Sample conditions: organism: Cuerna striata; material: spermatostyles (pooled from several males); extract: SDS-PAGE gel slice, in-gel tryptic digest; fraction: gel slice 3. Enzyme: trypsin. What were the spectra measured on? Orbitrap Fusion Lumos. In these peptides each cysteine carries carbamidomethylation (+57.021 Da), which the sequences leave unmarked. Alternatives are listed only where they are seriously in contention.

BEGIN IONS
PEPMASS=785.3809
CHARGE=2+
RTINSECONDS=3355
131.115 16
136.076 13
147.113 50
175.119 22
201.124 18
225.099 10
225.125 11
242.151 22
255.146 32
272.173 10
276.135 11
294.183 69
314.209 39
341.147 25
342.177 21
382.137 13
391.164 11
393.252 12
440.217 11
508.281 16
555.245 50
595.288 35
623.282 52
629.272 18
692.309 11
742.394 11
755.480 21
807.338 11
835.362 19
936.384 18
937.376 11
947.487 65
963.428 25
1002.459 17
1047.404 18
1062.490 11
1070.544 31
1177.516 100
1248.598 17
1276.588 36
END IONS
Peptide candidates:
1. LQEDHPDQVDVFK	firm
Formula: C69H104N18O24 | Precursor error: +0.1 ppm | Intensity explained: 63% | Backbone bonds with an ion: 8 of 12 | Protein: Translationally-controlled tumor protein homolog (g.12100, A0A1B6F2F2) | Precursor neutral mass: 1568.747 Da | Order not fixed by the main ion series: L1-Q2, E3-H5, P6-D7
Ion assignments: 1177.52 is b10+, 294.18 is y2+, 947.49 is y8+, 623.28 is b5+, 147.11 is y1+, 555.25 is int. PDQVD, 1276.59 is b11+, 595.29 is a5+, 963.43 is b8+, 341.15 is int. PDQ, 242.15 is b2+, 835.36 is b7+, 1248.60 is a11+, 508.28 is y4+, 382.14 is int. EDH, 393.25 is y3+, 1062.49 is b9+, 225.13 is b2-NH3+, 440.22 is int. PDQV